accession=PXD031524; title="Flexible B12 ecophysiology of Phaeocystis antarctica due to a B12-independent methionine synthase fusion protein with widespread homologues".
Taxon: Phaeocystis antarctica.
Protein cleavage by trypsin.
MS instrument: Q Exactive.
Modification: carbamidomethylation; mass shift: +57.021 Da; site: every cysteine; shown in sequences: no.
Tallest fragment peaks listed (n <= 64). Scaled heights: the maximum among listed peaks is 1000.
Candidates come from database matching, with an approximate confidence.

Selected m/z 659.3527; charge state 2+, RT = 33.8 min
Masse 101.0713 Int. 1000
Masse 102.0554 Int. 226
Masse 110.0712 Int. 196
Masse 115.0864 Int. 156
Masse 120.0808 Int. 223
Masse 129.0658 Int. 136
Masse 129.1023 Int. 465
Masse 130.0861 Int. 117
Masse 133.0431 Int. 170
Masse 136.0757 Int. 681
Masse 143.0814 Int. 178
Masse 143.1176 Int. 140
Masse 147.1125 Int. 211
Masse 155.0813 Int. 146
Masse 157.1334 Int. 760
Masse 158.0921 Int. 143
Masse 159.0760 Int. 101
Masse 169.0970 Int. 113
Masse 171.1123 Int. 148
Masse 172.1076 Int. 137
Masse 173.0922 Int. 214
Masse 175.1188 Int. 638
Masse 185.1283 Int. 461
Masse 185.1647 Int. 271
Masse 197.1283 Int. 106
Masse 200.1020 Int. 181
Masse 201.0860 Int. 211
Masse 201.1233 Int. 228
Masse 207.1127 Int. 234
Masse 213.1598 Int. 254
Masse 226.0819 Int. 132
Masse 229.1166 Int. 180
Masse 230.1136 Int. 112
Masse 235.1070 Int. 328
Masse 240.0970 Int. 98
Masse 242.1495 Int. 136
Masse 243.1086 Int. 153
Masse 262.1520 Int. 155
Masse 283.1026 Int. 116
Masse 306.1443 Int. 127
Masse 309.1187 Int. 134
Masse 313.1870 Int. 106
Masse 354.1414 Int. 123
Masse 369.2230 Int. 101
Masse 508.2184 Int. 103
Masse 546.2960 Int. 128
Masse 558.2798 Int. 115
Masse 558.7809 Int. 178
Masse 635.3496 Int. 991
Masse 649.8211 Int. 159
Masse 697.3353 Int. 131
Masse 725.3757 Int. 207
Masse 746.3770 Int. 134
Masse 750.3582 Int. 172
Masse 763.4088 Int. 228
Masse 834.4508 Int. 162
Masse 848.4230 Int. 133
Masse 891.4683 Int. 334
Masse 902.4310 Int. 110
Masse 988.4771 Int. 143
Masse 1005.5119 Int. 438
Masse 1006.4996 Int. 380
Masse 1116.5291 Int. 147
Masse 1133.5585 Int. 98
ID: ALQNGAQPYLSR (99%)
Chemical formula: C57H92N18O18
Calculated mass: 1316.6837 Da
Share of listed intensity explained: 52%
Bond coverage: 8 of 11
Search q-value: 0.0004
Protein match: Clathrin/coatomer adaptor adaptin-like N-terminal domain-containing protein (PANT1444_LOCUS17217, A0A7S0HW20)
Location: 629-640
Organism: Phaeocystis antarctica
Observed mass: 1316.691 Da
Order not shown by the fragments: A1-L2, P8-L10
Labelled peaks: 101.0713 -> Imm-Q; 129.0658 -> internal GA; 136.0757 -> Imm-Y; 157.1334 -> a2; 158.0921 -> y1-NH3; 172.1076 -> internal AQ-CO; 175.1188 -> y1; 185.1283 -> b2; 200.1020 -> internal AQ; 201.1233 -> internal LS; 242.1495 -> internal LQ; 243.1086 -> internal QN; 262.1520 -> y2; 313.1870 -> b3; 558.2798 -> y10-H2O++; 558.7809 -> y10-NH3++; 635.3496 -> y5; 746.3770 -> y6-NH3; 763.4088 -> y6; 834.4508 -> y7; 891.4683 -> y8; 988.4771 -> y9-NH3; 1005.5119 -> y9